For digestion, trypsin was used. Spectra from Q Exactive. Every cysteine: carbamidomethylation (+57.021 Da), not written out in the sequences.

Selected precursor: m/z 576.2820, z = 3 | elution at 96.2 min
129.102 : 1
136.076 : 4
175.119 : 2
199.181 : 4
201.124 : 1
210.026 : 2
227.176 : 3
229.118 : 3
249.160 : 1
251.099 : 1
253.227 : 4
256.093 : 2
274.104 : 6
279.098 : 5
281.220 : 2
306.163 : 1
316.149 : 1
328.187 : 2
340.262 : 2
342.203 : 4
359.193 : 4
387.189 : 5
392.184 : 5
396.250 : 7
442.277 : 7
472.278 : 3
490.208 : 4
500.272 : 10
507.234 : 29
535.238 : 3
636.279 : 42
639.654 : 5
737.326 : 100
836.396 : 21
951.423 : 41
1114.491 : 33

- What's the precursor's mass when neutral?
  Using (m/z − 1.00728) × 3, the mass is 1725.824 Da.

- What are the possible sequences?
  ASDLLLYDVTENSMR (prob. 99%)

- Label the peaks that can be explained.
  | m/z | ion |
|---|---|
| 136.076 | immonium Y |
| 175.119 | y1 |
| 199.181 | int LL-CO |
| 201.124 | int VT |
| 227.176 | int LL |
| 229.118 | int DL |
| 256.093 | b3-H2O |
| 274.104 | b3 |
| 279.098 | int YD |
| 306.163 | y2 |
| 316.149 | int SDL |
| 340.262 | int LLL |
| 342.203 | int DLL |
| 359.193 | a4 |
| 387.189 | b4 |
| 392.184 | int LYD |
| 472.278 | a5 |
| 490.208 | y4-NH3 |
| 500.272 | b5 |
| 507.234 | y4 |
| 636.279 | y5 |
| 737.326 | y6 |
| 836.396 | y7 |
| 951.423 | y8 |
| 1114.491 | y9 |

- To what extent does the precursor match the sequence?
  The theoretical m/z is 576.2821, which gives an error of -0.1 ppm.

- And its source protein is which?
  Collagen alpha-1(XIV) chain (COL14A1, Q05707), residues 446 to 460.

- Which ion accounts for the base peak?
  The signal at m/z 737.326 corresponds to y6, namely the last 6 residues (TENSMR), charge 1+.